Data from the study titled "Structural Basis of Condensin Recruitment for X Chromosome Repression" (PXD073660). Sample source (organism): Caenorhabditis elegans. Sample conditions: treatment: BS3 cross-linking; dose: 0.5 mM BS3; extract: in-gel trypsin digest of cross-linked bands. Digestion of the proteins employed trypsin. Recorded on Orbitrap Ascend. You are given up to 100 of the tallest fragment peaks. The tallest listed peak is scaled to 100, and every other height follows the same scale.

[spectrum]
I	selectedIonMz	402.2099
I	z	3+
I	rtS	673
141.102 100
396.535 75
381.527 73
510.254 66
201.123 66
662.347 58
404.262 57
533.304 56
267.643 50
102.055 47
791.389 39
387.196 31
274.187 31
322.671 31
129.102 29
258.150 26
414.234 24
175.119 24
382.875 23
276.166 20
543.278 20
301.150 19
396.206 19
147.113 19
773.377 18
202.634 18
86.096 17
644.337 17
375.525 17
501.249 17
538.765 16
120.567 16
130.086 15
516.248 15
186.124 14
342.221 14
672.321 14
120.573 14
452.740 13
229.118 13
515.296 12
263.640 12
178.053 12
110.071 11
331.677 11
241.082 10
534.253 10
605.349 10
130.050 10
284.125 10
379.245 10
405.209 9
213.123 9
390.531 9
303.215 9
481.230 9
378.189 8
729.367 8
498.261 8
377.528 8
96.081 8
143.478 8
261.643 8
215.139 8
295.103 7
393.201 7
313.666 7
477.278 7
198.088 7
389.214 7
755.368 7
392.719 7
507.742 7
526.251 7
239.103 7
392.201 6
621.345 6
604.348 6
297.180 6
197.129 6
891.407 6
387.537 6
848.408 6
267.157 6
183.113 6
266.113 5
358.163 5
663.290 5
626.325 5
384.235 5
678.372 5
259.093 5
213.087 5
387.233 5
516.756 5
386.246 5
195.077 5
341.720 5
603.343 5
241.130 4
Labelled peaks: immonium L/I 86.096, immonium E 102.055, y1-H2O+ 129.102, y1-NH3+ 130.086, y1+ 147.113, int DL-CO 201.123, y3++ 202.634, int DL 229.118, int EE-H2O 241.082, y4-H2O++ 258.150, int EE 259.093, y4++ 267.157, b2-NH3+ 284.125, b2+ 301.150, y2+ 303.215, y5-H2O++ 322.671, y5++ 331.677, int DLE 358.163, y6-H2O++ 387.196, y3-NH3+ 387.233, parent-NH3+++ 396.535, y3+ 404.262, b3+ 414.234, y7++ 452.740, y8-H2O++ 501.249, y8++ 510.254, y4-H2O+ 515.296, b4-NH3+ 526.251, y4+ 533.304, b4+ 543.278, y5-H2O+ 644.337, y5+ 662.347, b5+ 672.321, y6-H2O+ 773.377, y6+ 791.389
What it could be: {"K[+57.0215]DLEEETRK": "45%", "[+57.0215]-KDLEEETRK": "40%"}
Species: Caenorhabditis elegans